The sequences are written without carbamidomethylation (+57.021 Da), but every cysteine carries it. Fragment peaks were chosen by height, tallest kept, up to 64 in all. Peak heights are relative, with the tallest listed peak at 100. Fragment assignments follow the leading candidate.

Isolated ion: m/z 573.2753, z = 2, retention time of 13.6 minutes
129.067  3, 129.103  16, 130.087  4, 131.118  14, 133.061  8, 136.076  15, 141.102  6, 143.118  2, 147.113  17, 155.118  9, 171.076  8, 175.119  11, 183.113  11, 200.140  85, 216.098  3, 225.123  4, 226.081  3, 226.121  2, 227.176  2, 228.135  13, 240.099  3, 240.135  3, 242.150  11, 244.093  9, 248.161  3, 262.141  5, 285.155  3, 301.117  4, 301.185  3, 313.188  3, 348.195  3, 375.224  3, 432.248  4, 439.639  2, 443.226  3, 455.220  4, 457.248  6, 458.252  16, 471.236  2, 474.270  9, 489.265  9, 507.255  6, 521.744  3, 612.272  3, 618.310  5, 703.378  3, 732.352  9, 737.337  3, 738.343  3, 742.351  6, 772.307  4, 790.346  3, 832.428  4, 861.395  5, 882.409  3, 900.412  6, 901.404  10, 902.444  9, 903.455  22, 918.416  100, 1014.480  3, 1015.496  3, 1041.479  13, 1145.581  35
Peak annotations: {"147.113": "y1", "262.141": "y2", "375.224": "y3", "432.248": "y4", "489.265": "y5", "618.310": "y6", "732.352": "y7", "861.395": "y8", "918.416": "y9", "228.135": "b2", "285.155": "b3", "129.103": "y1-H2O", "130.087": "y1-NH3", "900.412": "y9-H2O", "1014.480": "y10-NH3", "200.140": "a2", "216.098": "internal EN-CO", "226.081": "internal EN-H2O", "244.093": "internal EN", "301.117": "internal GEN"}
Suggested sequence: NIGENEGGIDK, 99%
Modifications: none
Elemental formula: C46H76N14O20
Calculated mass: 1144.5360 Da
Precursor error: +0.0 ppm
Bond coverage: 9 of 10
Neutral mass: 1144.536 Da
Order not fixed by the main ion series: N1-I2

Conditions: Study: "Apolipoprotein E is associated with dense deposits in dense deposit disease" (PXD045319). The analysed material came from Homo sapiens. The sample: material: laser-microdissected glomeruli (FFPE kidney biopsy). Digestion enzyme: trypsin.